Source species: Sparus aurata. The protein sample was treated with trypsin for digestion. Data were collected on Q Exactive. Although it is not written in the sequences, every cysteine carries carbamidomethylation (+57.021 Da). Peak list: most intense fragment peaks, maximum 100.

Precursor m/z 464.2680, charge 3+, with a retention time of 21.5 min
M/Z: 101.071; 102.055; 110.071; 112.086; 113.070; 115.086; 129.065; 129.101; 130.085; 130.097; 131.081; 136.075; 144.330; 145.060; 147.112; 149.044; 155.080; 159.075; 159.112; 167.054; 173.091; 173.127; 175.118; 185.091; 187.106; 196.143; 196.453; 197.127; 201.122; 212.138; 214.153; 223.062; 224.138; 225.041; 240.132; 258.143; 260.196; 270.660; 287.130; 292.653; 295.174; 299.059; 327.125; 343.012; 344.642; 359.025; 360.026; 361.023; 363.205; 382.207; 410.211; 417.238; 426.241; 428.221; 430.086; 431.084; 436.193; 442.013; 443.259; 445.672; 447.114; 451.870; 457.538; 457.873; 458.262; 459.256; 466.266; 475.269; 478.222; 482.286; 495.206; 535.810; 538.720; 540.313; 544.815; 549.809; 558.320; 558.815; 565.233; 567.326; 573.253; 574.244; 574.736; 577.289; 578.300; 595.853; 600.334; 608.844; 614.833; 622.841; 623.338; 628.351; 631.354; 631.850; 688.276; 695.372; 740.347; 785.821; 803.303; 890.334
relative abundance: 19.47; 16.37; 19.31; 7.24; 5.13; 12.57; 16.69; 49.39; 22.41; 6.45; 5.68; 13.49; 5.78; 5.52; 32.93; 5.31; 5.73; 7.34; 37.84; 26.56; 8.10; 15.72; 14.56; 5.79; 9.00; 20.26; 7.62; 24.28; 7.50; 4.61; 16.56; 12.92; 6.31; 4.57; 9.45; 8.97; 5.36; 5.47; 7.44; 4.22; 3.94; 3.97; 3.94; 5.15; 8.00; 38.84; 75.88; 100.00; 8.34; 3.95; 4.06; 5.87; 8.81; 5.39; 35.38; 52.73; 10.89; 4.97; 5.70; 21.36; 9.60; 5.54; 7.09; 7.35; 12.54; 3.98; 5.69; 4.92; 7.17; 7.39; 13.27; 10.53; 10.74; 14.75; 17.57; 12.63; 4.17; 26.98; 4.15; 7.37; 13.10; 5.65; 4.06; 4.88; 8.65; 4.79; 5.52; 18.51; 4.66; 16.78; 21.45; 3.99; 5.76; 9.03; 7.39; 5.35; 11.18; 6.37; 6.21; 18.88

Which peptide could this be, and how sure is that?
- EAARPAVRPPAQK | 99%

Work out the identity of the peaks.
y1 (147.11), y4 (443.26), y5 (540.31), y5^2 (270.66), y9^2 (482.29), y11^2 (595.85), b4 (428.22), b7 (695.37), b8^2 (426.24), b11^2 (558.82), b12^2 (622.84), y1-H2O (129.10), y1-NH3 (130.09), y2-NH3 (258.14), b4-H2O (410.21), b6-H2O (578.30), b8-H2O^2 (417.24), b11-H2O^2 (549.81), a1 (102.06), a2 (173.09), p-H2O^3 (458.26), immonium Q (101.07), immonium R-NH3 (112.09), b12^2 iso1 (623.34)

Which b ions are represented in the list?
b4, b7, b8, b11 and b12.

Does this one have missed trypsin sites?
Count: 0.

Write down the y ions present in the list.
y1, y4, y5, y9 and y11.

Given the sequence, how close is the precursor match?
m/z calculated: 464.2686. Resulting error: -1.4 ppm.